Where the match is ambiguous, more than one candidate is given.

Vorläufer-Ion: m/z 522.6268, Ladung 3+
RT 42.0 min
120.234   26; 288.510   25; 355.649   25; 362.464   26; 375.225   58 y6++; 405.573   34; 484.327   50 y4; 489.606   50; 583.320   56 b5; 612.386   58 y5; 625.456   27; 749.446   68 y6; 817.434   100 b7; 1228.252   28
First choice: DRTPLPHHQPLRV
Assignment confidence: 90%
Mods: none
Monoisotopic mass: 1564.8586 Da
Precursor mass error: -0.0 ppm
Matched intensity: 62%
Cleavages seen: 4 of 12
Protein: Uncharacterized protein LOC113495989 isoform X1 (LOC113495989, A0A7E5VRB3)
Species: Trichoplusia ni
Order taken from the database: D1-L5, P6-H7, P10-V13

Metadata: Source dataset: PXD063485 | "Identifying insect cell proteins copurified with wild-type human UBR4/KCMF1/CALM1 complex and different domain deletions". The specimen is from Trichoplusia ni. Sample details: strain: High Five cells; material: purified recombinant human UBR4/KCMF1/CALM1 complex with copurified insect proteins; extract: HisTrap affinity and size-exclusion purification. Proteolysis was carried out with Asp-N. The measurements used Orbitrap Exploris 480 as the mass spectrometer and HCD for fragmentation.